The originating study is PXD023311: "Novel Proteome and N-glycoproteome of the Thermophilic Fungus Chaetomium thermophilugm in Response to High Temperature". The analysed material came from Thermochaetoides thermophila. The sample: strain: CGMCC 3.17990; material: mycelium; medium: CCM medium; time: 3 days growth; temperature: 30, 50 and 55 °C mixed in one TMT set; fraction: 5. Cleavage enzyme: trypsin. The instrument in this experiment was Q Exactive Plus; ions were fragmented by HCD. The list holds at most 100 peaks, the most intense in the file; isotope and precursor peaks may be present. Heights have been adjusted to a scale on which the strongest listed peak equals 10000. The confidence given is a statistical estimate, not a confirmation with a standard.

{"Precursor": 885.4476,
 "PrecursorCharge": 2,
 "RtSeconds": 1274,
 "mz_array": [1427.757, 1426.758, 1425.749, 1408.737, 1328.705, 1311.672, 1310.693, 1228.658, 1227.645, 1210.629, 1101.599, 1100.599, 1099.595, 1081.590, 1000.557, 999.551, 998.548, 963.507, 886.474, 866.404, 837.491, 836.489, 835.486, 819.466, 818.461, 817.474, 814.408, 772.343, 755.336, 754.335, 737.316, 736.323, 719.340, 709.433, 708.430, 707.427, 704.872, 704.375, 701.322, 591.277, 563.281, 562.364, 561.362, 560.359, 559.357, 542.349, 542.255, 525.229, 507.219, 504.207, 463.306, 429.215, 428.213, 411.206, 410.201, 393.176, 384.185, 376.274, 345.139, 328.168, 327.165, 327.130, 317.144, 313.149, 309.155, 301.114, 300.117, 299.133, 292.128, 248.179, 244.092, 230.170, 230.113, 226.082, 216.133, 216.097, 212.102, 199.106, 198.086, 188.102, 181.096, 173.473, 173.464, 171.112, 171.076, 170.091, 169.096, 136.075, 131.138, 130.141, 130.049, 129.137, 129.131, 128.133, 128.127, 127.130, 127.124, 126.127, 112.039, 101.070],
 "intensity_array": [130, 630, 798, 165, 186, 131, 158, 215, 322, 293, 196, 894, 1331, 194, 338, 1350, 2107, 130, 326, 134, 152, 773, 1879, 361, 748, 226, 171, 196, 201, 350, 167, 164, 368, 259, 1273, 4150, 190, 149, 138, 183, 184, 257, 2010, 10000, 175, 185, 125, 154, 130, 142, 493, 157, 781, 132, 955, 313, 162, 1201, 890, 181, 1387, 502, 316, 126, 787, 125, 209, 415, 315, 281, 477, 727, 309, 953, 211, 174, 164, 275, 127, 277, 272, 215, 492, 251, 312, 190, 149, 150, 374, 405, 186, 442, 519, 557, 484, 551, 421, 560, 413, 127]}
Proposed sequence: (+42.01)-SNTPTQTYQFPSK(+229.16) - almost certain
Mods: acetylation on the N-terminus and a TMT 6/10/11-plex tag on K13; Calculated mass: 1768.8835 Da; Intensity explained: 87%; Cleavages seen: 11 of 12; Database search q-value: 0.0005; Protein: NADH-ubiquinone oxidoreductase-like protein (CTHT_0011100, G0S0S8); Position in protein: 2-14; Organism: Chaetomium thermophilum; Neutral mass: 1768.881 Da; Stretches of unproven order: S1-N2
Labelled peaks: 560.359 y(3)+, 707.427 y(4)+, 998.548 y(6)+, 561.362 y(3)+ isotope, 835.486 y(5)+, 327.165 internal-PTQ, 999.551 y(6)+ isotope, 1099.595 y(7)+, 708.430 y(4)+ isotope, 376.274 y(1)+, 226.082 b(2)-H2O+, 1100.599 y(7)+ isotope, 345.139 b(3)+, 1425.749 y(10)+, 309.155 internal-PTQ-H2O, 428.213 internal-TPTQ, 836.489 y(5)+ isotope, 818.461 y(5)-NH3+, 230.170 whole tag, 1426.758 y(10)+ isotope, 126.127 tag reporter, 128.133 tag reporter, 127.130 tag reporter, 129.131 tag reporter, 327.130 b(3)-H2O+, 463.306 y(2)+, 128.127 tag reporter, 244.092 b(2)+, 129.137 tag reporter, 127.124 tag reporter, 130.141 tag reporter, 131.138 tag reporter, 819.466 y(5)-NH3+ isotope, 754.335 b(7)-H2O+, 1000.557 y(6)+ 2nd isotope, 1227.645 y(8)+, 317.144 a(3)+, 292.128 internal-YQ, 393.176 internal-QTY, 230.113 internal-TQ, 1210.629 y(8)-NH3+, 199.106 internal-TP, 181.096 internal-TP-H2O, 709.433 y(4)+ 2nd isotope, 562.364 y(3)+ 2nd isotope, 171.112 internal-TP-CO, 817.474 y(5)-H2O+, 1228.658 y(8)+ isotope, 755.336 b(7)-H2O+ isotope, 1101.599 y(7)+ 2nd isotope, 772.343 b(7)+, 1081.590 y(7)-H2O+, 704.872 y(10)-NH3++, 1328.705 y(9)+, 542.349 y(3)-H2O+, 591.277 internal-PTQTY, 328.168 internal-PTQ isotope, 216.097 a(2)+, 1408.737 y(10)-NH3+, 212.102 internal-TQ-H2O, 1310.693 y(9)-H2O+, 429.215 internal-TPTQ isotope, 525.229 b(5)-H2O+, 837.491 y(5)+ 2nd isotope, 136.075 Imm-Y, 704.375 y(10)-H2O++, 1311.672 y(9)-NH3+, 1427.757 y(10)+ 2nd isotope, 101.070 Imm-Q, 313.149 internal-NTP